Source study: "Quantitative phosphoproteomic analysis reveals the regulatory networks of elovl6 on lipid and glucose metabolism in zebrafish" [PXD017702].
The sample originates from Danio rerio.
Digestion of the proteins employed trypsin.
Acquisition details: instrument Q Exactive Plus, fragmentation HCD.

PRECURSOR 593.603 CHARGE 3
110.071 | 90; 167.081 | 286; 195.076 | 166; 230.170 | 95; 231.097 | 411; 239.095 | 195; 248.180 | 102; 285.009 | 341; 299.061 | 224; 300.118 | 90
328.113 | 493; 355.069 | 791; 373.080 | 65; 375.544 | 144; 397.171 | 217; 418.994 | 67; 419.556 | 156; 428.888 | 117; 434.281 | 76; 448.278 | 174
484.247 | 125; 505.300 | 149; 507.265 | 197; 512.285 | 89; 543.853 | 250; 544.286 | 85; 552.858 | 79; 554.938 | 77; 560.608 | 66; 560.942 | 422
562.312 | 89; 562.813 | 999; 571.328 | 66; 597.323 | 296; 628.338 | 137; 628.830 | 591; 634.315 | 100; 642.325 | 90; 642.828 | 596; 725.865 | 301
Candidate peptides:
- (tmt)-NK(tmt)GHNDC(cam)PS(ph)PD	0.99
Calculated monoisotopic mass: 1777.7860 Da
Share of listed intensity explained: 40%
Bonds covered: 5 of 10
Measured neutral mass: 1777.787 Da
Stretches of unproven order: N1-H4, P8-S9, P10-D11
Annotation: 562.81 [b6++], 642.83 [b7++], 560.94 [prec-H3PO4+++], 231.10 [y2], 725.87 [b9-H3PO4++], 397.17 [y4-H3PO4], 448.28 [b4++], 505.30 [b5++], 634.32 [b7-NH3++], 230.17 [cleaved tag], 300.12 [y3-H3PO4], 110.07 [imm H]